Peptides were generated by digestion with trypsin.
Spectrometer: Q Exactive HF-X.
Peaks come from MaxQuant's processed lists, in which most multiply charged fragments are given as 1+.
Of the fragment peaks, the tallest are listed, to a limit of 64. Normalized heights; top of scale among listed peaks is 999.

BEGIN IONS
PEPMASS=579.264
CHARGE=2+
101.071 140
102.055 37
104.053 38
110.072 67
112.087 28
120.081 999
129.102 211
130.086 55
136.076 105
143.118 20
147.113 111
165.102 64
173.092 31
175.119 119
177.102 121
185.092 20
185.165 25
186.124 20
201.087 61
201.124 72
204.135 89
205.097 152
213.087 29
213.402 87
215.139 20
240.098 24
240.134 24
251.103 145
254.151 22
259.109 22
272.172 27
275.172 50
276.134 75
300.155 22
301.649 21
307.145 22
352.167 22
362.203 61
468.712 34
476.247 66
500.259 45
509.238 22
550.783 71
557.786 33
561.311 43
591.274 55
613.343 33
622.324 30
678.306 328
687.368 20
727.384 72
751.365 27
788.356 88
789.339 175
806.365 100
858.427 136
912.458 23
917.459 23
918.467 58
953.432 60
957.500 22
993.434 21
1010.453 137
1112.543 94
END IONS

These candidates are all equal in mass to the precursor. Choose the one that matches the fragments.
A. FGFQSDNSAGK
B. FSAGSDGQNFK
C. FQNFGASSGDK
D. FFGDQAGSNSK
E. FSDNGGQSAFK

Option A, FGFQSDNSAGK. Count the b and y ions that match: 12 for A, 2 for B, 3 for C, 4 for D and 2 for E.

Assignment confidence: 0.99
What each peak is:
Imm-F: 120.081
y7: 678.306
y1-H2O: 129.102
y8-NH3: 789.339
b2: 205.097
Imm-Q: 101.071
y10: 1010.453
a2: 177.102
y1: 147.113
y8: 806.365
y2: 204.135
y8-H2O: 788.356
int FQ: 276.134
y5: 476.247
y4: 362.203
y9: 953.432
y6: 591.274
y1-NH3: 130.086
y3: 275.172
b3: 352.167
y10-NH3: 993.434
y2-H2O: 186.124